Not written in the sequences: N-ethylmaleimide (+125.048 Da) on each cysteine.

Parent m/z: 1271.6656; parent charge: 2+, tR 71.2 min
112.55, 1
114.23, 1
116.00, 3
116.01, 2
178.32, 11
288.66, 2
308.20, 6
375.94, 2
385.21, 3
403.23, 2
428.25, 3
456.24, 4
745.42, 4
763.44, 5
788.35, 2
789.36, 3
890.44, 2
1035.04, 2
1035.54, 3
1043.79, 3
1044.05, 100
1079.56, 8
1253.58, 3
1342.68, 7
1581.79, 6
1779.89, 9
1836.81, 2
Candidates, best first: {"N[Deamidated]GIVAPPLPTPAAPATSNGANGAVGAAGK": "about even"}
Ion assignments:
1044.05  y24 2+
1779.89  y21
1079.56  y25 2+
1342.68  y16
308.20  PPL internal
1581.79  y19
763.44  b8
456.24  b5
745.42  b8-H2O
1035.54  y24-NH3 2+
385.21  b4
428.25  a5
1035.04  y24-H2O 2+
403.23  y5
890.44  y21 2+

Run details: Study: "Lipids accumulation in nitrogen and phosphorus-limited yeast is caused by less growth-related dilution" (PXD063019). Organisms in this study: Yarrowia lipolytica and Rhodotorula toruloides. Protease for the digest: trypsin. Frag. method: HCD.